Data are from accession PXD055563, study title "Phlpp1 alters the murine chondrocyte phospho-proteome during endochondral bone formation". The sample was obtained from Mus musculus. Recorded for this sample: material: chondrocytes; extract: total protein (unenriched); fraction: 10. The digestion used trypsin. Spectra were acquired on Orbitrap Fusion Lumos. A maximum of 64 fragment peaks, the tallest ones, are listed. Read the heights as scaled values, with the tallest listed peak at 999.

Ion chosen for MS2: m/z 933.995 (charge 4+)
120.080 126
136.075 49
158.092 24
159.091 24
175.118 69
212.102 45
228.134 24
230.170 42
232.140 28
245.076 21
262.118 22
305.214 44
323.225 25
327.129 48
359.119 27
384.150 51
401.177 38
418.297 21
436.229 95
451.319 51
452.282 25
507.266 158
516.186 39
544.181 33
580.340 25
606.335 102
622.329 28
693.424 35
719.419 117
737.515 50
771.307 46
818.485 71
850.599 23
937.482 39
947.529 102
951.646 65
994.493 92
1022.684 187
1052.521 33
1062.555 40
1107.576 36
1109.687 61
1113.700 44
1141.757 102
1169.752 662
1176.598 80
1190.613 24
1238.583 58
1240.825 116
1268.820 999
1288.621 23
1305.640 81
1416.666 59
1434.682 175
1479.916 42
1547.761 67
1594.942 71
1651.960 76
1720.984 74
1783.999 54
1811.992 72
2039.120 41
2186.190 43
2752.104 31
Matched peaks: y1 (175.118); y2 (232.140); y4 (436.229); y5 (507.266); y6 (606.335); y7 (719.419); y8 (818.485); y9 (947.529); y10 (1062.555); y11 (1176.598); y12 (1305.640); y13 (1434.682); y14 (1547.761); b1 (737.515); b2 (850.599); b3 (951.646); b4 (1022.684); b5 (1169.752); b6 (1268.820); b8 (1479.916); b9 (1594.942); b10 (1651.960); b11 (1811.992); b13 (2039.120); b14 (2186.190); y1-NH3 (158.092); y12-NH3 (1288.621); y13-H2O (1416.666); a5 (1141.757); a6 (1240.825); a11 (1783.999); internal PN (212.102); internal LN (228.134); internal DE (245.076); internal NF (262.118); internal PND (327.129); internal END (359.119); internal PNDG (384.150); internal PNDGC(cam) (544.181); immonium F (120.080); intact tag (305.214)
Match: (tmtpro)-K(tmtpro)ITAFVPNDGC(cam)LNFIEENDEVLVAGFGR (0.99)
Modified residues: a TMTpro tag on the N-terminus, a TMTpro tag on K1 and carbamidomethylation on C11
Elemental formula: C155[13C]14H264N38[15N]4O50S
Matched intensity: 82%
Bonds covered: 24 of 27
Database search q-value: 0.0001
From protein: Small ribosomal subunit protein uS12 (Rps23, P62267)
Order not fixed by the main ion series: P7-N8, L12-N13, G25-F26
Looks chimeric with: (tmtpro)-FQLEDDGEFYM(ox)IGSEVGNYLR, 3+, precursor 934.78. Ions: b2 (580.340); y5 (622.329); b3 (693.424); y9 (994.493); b6 (1052.521); y10 (1107.576); b8 (1238.583)